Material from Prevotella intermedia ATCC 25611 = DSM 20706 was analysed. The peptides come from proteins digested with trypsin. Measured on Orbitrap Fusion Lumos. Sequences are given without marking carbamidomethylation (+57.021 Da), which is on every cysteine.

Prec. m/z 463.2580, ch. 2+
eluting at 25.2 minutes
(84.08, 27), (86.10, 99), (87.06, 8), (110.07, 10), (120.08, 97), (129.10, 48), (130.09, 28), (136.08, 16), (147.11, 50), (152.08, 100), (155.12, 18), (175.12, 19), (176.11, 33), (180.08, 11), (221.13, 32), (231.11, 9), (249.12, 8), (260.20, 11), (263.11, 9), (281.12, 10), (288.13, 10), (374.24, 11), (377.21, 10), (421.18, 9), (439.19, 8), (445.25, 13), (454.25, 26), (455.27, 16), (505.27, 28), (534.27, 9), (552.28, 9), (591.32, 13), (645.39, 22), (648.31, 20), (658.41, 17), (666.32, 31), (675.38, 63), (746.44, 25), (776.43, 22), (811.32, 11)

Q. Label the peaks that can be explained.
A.
mz,ion
147.11,y1
260.20,y2
374.24,y3
645.39,y6
746.44,y7
180.08,b1
281.12,b2
439.19,b4
552.28,b5
666.32,b6
129.10,y1-H2O
130.09,y1-NH3
263.11,b2-H2O
421.18,b4-H2O
534.27,b5-H2O
648.31,b6-H2O
152.08,a1
454.25,precursor-H2O^2
84.08,imm K-NH3
86.10,imm L/I
87.06,imm N
110.07,imm H

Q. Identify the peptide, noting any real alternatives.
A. (+42.01)-HTGTLNIK (0.90)